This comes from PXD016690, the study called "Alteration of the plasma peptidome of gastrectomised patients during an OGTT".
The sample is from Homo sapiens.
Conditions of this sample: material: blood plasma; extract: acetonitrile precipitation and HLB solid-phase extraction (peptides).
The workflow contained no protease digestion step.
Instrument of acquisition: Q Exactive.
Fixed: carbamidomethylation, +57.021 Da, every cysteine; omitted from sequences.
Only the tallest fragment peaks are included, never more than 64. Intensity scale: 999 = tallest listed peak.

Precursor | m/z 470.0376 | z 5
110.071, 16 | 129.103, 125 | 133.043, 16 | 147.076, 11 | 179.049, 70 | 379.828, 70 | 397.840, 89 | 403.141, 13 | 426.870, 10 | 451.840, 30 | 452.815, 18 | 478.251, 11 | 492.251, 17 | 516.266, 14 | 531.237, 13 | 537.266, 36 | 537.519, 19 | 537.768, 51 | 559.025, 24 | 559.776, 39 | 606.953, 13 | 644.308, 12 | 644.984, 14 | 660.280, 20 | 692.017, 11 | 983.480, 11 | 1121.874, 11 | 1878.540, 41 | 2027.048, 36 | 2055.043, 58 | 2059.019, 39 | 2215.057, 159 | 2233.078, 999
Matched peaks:
179.049,y1
403.141,y3
531.237,y4
660.280,y5
983.480,y8
492.251,y8(2+)
644.308,y15(3+)
2059.019,y16
2233.078,y18
2215.057,y18-H2O
110.071,immonium H
133.043,immonium C(cam)
Proposed peptides:
- ISSKLKECCEKPLLEKSHC: 0.90
Molecular formula: C98H168N28O32S3; Calculated mass: 2345.1542 Da; Error: -1.1 ppm; Matched intensity: 66%; Cleavages seen: 8 of 18; From protein: Albumin (ALB, P02768); Organism: Homo sapiens; Measured neutral mass: 2345.152 Da